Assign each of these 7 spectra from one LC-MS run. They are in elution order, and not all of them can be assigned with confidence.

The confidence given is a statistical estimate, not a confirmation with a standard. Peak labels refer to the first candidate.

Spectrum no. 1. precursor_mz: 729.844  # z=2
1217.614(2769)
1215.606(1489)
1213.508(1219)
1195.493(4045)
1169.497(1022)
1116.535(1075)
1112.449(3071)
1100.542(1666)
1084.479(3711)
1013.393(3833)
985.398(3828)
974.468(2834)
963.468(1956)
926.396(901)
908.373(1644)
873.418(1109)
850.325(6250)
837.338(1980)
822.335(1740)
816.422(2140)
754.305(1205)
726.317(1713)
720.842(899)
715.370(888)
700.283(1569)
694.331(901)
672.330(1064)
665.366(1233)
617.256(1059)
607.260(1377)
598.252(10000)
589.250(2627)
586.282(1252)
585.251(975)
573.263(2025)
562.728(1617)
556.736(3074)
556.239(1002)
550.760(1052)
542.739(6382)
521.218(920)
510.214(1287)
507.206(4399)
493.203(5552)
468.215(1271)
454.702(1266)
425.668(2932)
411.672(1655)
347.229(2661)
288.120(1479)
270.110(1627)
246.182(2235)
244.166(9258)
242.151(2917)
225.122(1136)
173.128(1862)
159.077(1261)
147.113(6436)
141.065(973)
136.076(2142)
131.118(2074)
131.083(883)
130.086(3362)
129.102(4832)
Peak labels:
| m/z | ion |
|---|---|
| 147.11 | y1 |
| 246.18 | y2 |
| 347.23 | y3 |
| 963.47 | y7 |
| 1100.54 | y8 |
| 550.76 | y8++ |
| 586.28 | y9++ |
| 694.33 | y11++ |
| 159.08 | b2 |
| 288.12 | b3 |
| 850.33 | b7 |
| 425.67 | b7++ |
| 1013.39 | b8 |
| 507.21 | b8++ |
| 1112.45 | b9 |
| 556.74 | b9++ |
| 1213.51 | b10 |
| 607.26 | b10++ |
| 129.10 | y1-H2O |
| 130.09 | y1-NH3 |
| 141.07 | b2-H2O |
| 270.11 | b3-H2O |
| 1195.49 | b10-H2O |
| 598.25 | b10-H2O++ |
| 131.08 | a2 |
| 822.34 | a7 |
| 985.40 | a8 |
| 720.84 | prec-H2O++ |
| 617.26 | internal-C[Carbamidomethyl]H[Carbamidomethyl]YV |
| 136.08 | imm(Y) |
Peptide call: ASEAHC[Carbamidomethyl]H[Carbamidomethyl]YVTVK
Match confidence: 0.85
Not ruled out: other 0.15
Molecular formula: C62H95N19O20S | Monoisotopic mass: 1457.6721 Da | Matched intensity: 53% | Backbone bonds with an ion: 10 of 11 | Neutral mass: 1457.673 Da

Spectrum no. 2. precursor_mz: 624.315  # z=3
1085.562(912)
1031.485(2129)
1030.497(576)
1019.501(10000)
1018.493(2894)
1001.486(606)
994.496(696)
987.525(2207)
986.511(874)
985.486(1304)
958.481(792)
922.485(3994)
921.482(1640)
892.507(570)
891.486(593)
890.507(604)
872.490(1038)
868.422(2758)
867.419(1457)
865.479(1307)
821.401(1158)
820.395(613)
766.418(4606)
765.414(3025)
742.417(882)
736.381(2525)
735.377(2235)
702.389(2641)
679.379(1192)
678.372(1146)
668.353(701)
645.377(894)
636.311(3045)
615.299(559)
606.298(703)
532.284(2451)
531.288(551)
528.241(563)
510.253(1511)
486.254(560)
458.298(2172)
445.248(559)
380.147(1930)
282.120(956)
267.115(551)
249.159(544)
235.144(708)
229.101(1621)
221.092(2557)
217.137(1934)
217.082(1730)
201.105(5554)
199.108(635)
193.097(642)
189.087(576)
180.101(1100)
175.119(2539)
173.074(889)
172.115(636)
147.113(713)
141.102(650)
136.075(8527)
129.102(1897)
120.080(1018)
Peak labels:
| m/z | ion |
|---|---|
| 175.12 | y1 |
| 445.25 | y4 |
| 532.28 | y5 |
| 645.38 | y6 |
| 702.39 | y7 |
| 872.49 | y9 |
| 528.24 | b10++ |
| 217.14 | a2 |
| 120.08 | imm(F) |
Peptide call: MIGHTHSSFGLGLSVNGR with an M+1 precursor
Match confidence: 0.90
Molecular formula: C80H128N26O24S | Monoisotopic mass: 1868.9316 Da | Matched intensity: 12% | Backbone bonds with an ion: 7 of 17 | Species: Mus musculus | Neutral mass: 1869.923 Da (M+1 peak)

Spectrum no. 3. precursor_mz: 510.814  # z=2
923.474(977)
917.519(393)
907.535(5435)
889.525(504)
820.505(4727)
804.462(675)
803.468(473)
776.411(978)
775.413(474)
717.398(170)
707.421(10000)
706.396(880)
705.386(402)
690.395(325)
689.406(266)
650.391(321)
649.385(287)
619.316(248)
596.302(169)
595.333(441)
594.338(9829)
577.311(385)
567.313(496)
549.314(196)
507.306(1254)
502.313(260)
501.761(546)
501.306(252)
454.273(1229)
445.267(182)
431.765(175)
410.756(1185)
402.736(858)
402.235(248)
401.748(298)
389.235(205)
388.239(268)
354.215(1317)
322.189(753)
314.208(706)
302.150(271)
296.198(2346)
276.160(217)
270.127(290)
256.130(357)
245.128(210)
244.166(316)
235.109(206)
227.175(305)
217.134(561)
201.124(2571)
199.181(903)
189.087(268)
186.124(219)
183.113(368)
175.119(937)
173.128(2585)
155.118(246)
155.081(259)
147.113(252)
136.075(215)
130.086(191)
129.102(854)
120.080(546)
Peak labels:
| m/z | ion |
|---|---|
| 175.12 | y1 |
| 322.19 | y2 |
| 507.31 | y3 |
| 594.34 | y4 |
| 707.42 | y5 |
| 354.22 | y5++ |
| 820.51 | y6 |
| 410.76 | y6++ |
| 907.54 | y7 |
| 454.27 | y7++ |
| 201.12 | b2 |
| 314.21 | b3 |
| 577.31 | y4-NH3 |
| 689.41 | y5-H2O |
| 690.40 | y5-NH3 |
| 401.75 | y6-H2O++ |
| 889.53 | y7-H2O |
| 445.27 | y7-H2O++ |
| 183.11 | b2-H2O |
| 296.20 | b3-H2O |
| 173.13 | a2 |
| 199.18 | internal-LL-CO |
| 227.18 | internal-LL |
| 120.08 | imm(F) |
Peptide call: LSLLSK[Carbamidomethyl]FR
Match confidence: 0.90
Molecular formula: C47H81N13O12 | Monoisotopic mass: 1019.6128 Da | Matched intensity: 76% | Backbone bonds with an ion: 7 of 7 | Neutral mass: 1019.613 Da

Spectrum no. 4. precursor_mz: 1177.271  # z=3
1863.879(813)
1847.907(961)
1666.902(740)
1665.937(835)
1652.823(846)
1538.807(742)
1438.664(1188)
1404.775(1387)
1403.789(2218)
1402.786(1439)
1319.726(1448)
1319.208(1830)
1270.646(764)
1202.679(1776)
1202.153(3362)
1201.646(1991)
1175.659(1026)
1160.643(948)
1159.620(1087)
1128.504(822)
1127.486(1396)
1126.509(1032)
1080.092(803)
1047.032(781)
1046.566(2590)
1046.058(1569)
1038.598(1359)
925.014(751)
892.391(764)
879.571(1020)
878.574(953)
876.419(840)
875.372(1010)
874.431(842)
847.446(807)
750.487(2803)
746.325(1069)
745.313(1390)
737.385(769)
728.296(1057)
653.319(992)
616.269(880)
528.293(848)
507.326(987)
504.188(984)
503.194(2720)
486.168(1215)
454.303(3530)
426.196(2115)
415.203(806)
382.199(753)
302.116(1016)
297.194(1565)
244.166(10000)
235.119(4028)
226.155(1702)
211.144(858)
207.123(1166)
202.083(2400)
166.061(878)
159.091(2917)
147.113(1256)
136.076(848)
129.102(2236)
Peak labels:
| m/z | ion |
|---|---|
| 147.11 | y1 |
| 244.17 | y2 |
| 454.30 | y4 |
| 750.49 | y7 |
| 878.57 | y8 |
| 1038.60 | y9 |
| 1175.66 | y10 |
| 1402.79 | y13 |
| 1046.06 | y19++ |
| 1201.65 | y22++ |
| 202.08 | b2 |
| 503.19 | b4 |
| 616.27 | b5 |
| 745.31 | b6 |
| 892.39 | b7 |
| 1126.51 | b9 |
| 1863.88 | b16 |
| 129.10 | y1-H2O |
| 226.16 | y2-H2O |
| 486.17 | b4-NH3 |
| 728.30 | b6-NH3 |
| 875.37 | b7-NH3 |
| 207.12 | internal-PH-CO |
| 211.14 | internal-LP |
| 235.12 | internal-PH |
| 297.19 | internal-KPA |
| 507.33 | internal-PAKPL |
| 136.08 | imm(Y) |
| 159.09 | imm(W) |
| 879.57 | y8 13C |
| 1046.57 | y19++ 13C |
| 1202.15 | y22++ 13C |
| 1403.79 | y13 13C |
Peptide call: SNWDLEFPHPTLPN[Deamidated]VDYVGGLHC[Carbamidomethyl]KPAKPLPK with an M+2 precursor
Match confidence: 0.90
Molecular formula: C163H243N41O45S | Monoisotopic mass: 3526.7707 Da | Matched intensity: 67% | Backbone bonds with an ion: 16 of 30 | Neutral mass: 3528.791 Da (M+2 peak)

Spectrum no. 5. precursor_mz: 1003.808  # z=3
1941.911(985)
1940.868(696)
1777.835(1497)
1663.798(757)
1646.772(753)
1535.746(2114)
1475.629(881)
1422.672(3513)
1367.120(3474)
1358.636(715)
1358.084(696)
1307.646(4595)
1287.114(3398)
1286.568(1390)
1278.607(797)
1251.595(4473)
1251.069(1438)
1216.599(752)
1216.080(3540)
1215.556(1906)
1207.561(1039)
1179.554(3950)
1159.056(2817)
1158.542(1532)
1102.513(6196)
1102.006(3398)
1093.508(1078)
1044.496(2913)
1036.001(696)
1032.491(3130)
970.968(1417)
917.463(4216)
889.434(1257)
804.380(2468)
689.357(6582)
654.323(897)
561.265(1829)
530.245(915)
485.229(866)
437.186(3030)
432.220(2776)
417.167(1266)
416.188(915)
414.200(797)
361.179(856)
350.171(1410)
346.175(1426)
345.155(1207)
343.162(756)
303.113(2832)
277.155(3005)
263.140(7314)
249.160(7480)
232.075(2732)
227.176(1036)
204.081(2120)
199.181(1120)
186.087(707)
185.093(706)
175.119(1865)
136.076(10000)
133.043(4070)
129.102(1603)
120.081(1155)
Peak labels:
| m/z | ion |
|---|---|
| 175.12 | y1 |
| 361.18 | y3 |
| 432.22 | y4 |
| 561.27 | y5 |
| 689.36 | y6 |
| 804.38 | y7 |
| 917.46 | y8 |
| 1032.49 | y9 |
| 1179.55 | y10 |
| 1307.65 | y11 |
| 654.32 | y11++ |
| 1422.67 | y12 |
| 1535.75 | y13 |
| 1663.80 | y14 |
| 1777.84 | y15 |
| 889.43 | y15++ |
| 970.97 | y16++ |
| 1044.50 | y17++ |
| 1102.01 | y18++ |
| 1158.54 | y19++ |
| 1216.08 | y20++ |
| 1251.60 | y21++ |
| 1287.11 | y22++ |
| 1367.12 | y23++ |
| 277.16 | b2 |
| 437.19 | b3 |
| 414.20 | y4-H2O |
| 1646.77 | y14-NH3 |
| 1036.00 | y17-NH3++ |
| 1093.51 | y18-NH3++ |
| 1207.56 | y20-NH3++ |
| 1278.61 | y22-NH3++ |
| 1358.64 | y23-NH3++ |
| 249.16 | a2 |
| 204.08 | internal-C[Carbamidomethyl]A-CO |
| 232.08 | internal-C[Carbamidomethyl]A |
| 303.11 | internal-C[Carbamidomethyl]AA |
| 345.16 | internal-LC[Carbamidomethyl]A |
| 120.08 | imm(F) |
| 133.04 | imm(C(cam)) |
| 136.08 | imm(Y) |
| 1102.51 | y18++ 13C |
Peptide call: YLC[Carbamidomethyl]AAN[Deamidated]IDFYNQLDKFDIDKEAGER
Match confidence: 0.80
Not ruled out: other 0.20
Neutral mass: 3008.402 Da

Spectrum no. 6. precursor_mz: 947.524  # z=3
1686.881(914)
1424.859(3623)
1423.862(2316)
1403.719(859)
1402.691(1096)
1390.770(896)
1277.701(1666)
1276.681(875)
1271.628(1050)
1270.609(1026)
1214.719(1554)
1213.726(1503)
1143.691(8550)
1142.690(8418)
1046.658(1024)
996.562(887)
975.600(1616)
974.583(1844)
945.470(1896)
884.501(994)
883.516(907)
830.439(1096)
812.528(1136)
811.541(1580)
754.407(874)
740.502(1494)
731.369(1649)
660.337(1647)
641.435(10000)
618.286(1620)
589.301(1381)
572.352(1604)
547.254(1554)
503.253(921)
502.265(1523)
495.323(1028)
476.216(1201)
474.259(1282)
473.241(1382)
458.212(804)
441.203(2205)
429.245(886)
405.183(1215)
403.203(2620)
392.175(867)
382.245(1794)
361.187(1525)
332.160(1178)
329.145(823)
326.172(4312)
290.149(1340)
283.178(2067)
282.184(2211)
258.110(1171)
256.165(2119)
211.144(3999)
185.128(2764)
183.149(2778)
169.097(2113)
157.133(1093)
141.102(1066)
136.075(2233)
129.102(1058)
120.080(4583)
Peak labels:
| m/z | ion |
|---|---|
| 641.44 | y5 |
| 740.50 | y6 |
| 811.54 | y7 |
| 1142.69 | y10 |
| 1213.73 | y11 |
| 1423.86 | y13 |
| 185.13 | b2 |
| 256.17 | b3 |
| 589.30 | b6 |
| 660.34 | b7 |
| 731.37 | b8 |
| 830.44 | b9 |
| 945.47 | b10 |
| 129.10 | y1-H2O |
| 157.13 | a2 |
| 258.11 | internal-ADA |
| 290.15 | internal-AAF |
| 326.17 | internal-DPI |
| 329.15 | internal-ADAA |
| 332.16 | internal-PAY |
| 361.19 | internal-AAFA |
| 382.25 | internal-VPK[Carbamidomethyl] |
| 429.25 | internal-FPLA |
| 473.24 | internal-PIDF |
| 502.27 | internal-PAYAV |
| 120.08 | imm(F) |
| 136.08 | imm(Y) |
| 1143.69 | y10 13C |
| 1214.72 | y11 13C |
| 1424.86 | y13 13C |
Peptide call: IAAFADAAVDPIDFPLAPAYAVPK[Carbamidomethyl]VLK
Match confidence: 0.70
Not ruled out: other 0.30
Neutral mass: 2839.550 Da

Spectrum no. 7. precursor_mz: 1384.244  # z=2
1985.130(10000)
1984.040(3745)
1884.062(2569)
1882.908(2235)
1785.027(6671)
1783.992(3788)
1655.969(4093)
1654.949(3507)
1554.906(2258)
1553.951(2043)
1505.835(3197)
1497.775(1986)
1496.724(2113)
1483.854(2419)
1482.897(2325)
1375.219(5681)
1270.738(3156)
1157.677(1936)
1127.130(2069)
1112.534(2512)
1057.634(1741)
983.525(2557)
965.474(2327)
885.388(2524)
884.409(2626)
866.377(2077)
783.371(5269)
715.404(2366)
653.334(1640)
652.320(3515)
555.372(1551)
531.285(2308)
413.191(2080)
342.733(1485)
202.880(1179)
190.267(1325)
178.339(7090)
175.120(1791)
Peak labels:
| m/z | ion |
|---|---|
| 175.12 | y1 |
| 531.29 | y5 |
| 715.40 | y7 |
| 1270.74 | y12 |
| 1482.90 | y14 |
| 1553.95 | y15 |
| 1654.95 | y16 |
| 1783.99 | y17 |
| 652.32 | b6 |
| 783.37 | b7 |
| 884.41 | b8 |
| 1112.53 | b10 |
| 965.47 | b9-H2O |
| 1375.22 | prec-NH3++ |
Peptide call: IAGC[Carbamidomethyl]LHMTVETAVLIETLVALGAEVR with an M+1 precursor
Match confidence: 0.90
Molecular formula: C121H208N32O37S2 | Monoisotopic mass: 2765.4820 Da | Matched intensity: 38% | Backbone bonds with an ion: 11 of 25 | Neutral mass: 2766.473 Da (M+1 peak)

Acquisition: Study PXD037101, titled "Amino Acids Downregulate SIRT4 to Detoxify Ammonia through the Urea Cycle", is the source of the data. In terms of species, the sample is from Mus musculus. The enzyme used for digestion was trypsin. Acquired on Orbitrap Fusion Lumos with HCD.